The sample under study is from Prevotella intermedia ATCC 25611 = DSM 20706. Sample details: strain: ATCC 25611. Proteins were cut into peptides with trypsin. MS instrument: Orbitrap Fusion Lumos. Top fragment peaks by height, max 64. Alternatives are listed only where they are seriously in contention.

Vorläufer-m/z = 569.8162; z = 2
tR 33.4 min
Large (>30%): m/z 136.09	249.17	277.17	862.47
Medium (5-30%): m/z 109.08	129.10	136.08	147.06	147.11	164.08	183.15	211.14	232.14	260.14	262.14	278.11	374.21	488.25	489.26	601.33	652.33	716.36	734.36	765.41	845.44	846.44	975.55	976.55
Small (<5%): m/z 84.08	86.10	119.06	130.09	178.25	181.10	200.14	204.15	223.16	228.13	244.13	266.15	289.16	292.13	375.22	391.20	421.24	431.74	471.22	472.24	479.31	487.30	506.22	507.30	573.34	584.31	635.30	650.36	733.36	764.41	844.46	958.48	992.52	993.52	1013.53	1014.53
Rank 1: (+26.02)-HLPIYNLDK
Estimated confidence: moderate
Neutral mass: 1137.618 Da
Assignments: y1 147.11; y2 262.14; y3 375.22; y4 489.26; y5 652.33; y6 765.41; y7 862.47; y7++ 431.74; y8 975.55; b1 164.08; b2 277.17; b4 487.30; b5 650.36; b6 764.41; b8 992.52; y1-H2O 129.10; y1-NH3 130.09; y2-H2O 244.13; y4-NH3 472.24; y5-NH3 635.30; y6-H2O++ 374.21; y7-H2O 844.46; y7-NH3 845.44; b8-NH3++ 488.25; a1 136.09; a2 249.17; LP-CO internal 183.15; NL-CO internal 200.14; LP internal 211.14; NL internal 228.13; YN internal 278.11; IYN internal 391.20; YNLD internal 506.22; PIYNL internal 601.33; PIYNLD internal 716.36; Imm-K-NH3 84.08; Imm-L/I 86.10; Imm-Y 136.08; y8 iso1 976.55